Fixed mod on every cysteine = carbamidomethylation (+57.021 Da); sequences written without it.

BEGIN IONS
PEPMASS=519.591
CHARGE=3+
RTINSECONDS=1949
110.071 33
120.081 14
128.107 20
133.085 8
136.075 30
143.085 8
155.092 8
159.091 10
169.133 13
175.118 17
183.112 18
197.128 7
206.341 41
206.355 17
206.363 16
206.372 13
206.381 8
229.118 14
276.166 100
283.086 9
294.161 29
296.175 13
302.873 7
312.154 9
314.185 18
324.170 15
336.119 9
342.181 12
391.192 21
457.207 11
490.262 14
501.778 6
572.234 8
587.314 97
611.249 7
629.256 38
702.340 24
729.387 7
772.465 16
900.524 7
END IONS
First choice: (ac)-LWDDGIIDPVDTR
Probability: 90%
Alternative assignments: nothing close
Backbone bonds with an ion: 10 of 12 | Protein match: Methylcrotonoyl-CoA carboxylase beta chain, mitochondrial (Mccc2, Q3ULD5) | Position in protein: 526-538 | Taxon: Mus musculus | Measured neutral mass: 1555.751 Da | Stretches of unproven order: L1-W2
Fragment annotation: a1 128.107 | W immonium 159.091 | PV-CO internal 169.133 | y1 175.118 | PV internal 197.128 | ID internal 229.118 | y2 276.166 | y5²⁺ 294.161 | DPV internal 312.154 | a2 314.185 | b2-H2O 324.170 | b2 342.181 | y3 391.192 | b3 457.207 | y4 490.262 | b4 572.234 | y5 587.314 | b5-H2O 611.249 | b5 629.256 | y6 702.340

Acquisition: The sample material stems from Mus musculus. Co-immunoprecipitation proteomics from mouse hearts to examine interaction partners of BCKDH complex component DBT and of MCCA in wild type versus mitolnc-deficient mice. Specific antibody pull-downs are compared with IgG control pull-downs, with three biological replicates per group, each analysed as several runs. Experimental condition: treatment: anti-MCCA antibody pull-down. The protein sample was treated with trypsin for digestion. Setup: Q Exactive, HCD.